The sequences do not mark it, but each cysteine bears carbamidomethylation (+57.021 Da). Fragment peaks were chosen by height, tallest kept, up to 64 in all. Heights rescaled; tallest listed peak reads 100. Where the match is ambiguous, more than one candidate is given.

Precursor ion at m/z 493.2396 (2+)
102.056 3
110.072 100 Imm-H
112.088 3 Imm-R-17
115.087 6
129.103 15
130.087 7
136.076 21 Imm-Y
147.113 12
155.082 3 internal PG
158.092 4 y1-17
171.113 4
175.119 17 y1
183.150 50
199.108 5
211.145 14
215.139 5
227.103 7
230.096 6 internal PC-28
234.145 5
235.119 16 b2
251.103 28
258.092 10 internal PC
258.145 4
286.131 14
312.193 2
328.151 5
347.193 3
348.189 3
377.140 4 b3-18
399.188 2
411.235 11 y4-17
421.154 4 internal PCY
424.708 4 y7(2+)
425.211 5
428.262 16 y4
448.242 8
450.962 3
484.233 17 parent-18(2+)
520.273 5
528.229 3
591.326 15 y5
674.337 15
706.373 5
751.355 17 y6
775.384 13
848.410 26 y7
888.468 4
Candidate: HPCYPGVR
ID confidence: near certain
Other possibilities: none
PTMs: only the fixed ones
Formula: C43H64N14O11S
Precursor error: +4.7 ppm
Intensity explained: 53%
Bond coverage: 5 of 7
Protein match: Thrombospondin-4 (THBS4, F7E0P3)
Neutral mass: 984.465 Da
Termini: one end was not made by the enzyme

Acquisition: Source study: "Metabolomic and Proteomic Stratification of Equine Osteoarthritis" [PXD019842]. The sample comes from Equus caballus. Sample conditions: material: synovial fluid; extract: ProteoMiner depleted. Cleaved with trypsin. Run on Q Exactive.